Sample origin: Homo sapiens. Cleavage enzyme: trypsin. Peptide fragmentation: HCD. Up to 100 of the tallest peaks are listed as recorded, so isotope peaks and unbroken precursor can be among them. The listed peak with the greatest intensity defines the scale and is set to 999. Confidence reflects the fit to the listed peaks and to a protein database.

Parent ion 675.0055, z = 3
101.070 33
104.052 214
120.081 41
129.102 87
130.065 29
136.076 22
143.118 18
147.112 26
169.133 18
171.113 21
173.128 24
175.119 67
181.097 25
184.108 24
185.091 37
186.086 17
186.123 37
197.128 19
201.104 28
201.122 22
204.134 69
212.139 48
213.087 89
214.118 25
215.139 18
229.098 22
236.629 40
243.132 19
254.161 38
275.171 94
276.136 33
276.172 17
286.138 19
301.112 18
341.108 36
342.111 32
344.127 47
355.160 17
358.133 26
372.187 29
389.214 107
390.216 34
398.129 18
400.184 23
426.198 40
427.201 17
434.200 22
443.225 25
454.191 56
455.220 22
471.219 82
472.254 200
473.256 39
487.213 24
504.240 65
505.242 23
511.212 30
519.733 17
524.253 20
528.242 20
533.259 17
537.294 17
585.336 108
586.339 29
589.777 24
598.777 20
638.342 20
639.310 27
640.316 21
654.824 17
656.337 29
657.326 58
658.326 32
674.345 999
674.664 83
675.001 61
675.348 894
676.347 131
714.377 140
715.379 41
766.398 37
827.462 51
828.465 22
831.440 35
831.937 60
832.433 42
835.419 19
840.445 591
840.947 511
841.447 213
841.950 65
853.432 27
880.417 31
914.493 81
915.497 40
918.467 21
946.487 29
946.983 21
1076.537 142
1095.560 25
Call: MPDPRPWTQSLELPAER - 99%
Modifications: none
Elemental formula: C89H139N25O27S
Error: -2.3 ppm
Matched intensity: 45%
Bond coverage: 10 of 16
Observed mass: 2021.995 Da
Order not fixed by the main ion series: P4-W7, T8-Q9, P14-E16
Peak identities:
- 101.07: Imm-Q
- 104.05: Imm-M
- 173.13: internal SL-CO
- 175.12: y1
- 185.09: internal PD-CO
- 201.10: a2
- 201.12: internal SL
- 213.09: internal PD
- 215.14: internal LE-CO
- 229.10: b2
- 236.63: y4^2
- 243.13: internal LE
- 254.16: internal PR
- 344.13: b3
- 455.22: y4-NH3
- 472.25: y4
- 473.26: y4 isotope
- 537.29: internal PRPW
- 585.34: y5
- 586.34: y5 isotope
- 589.78: b10-H2O^2
- 598.78: b10^2
- 638.34: internal PRPWT
- 656.34: y11-H2O^2
- 675.00: precursor^3
- 714.38: y6
- 715.38: y6 isotope
- 766.40: internal PRPWTQ
- 827.46: y7
- 828.47: y7 isotope
- 831.44: y14-H2O^2
- 831.94: y14-NH3^2
- 832.43: y14-NH3^2 isotope
- 840.45: y14^2
- 840.95: y14^2 isotope
- 841.45: y14^2 2nd isotope
- 841.95: y14^2 3rd isotope
- 880.42: b7
- 914.49: y8
- 915.50: y8 isotope
- 946.49: y16^2
- 946.98: y16^2 isotope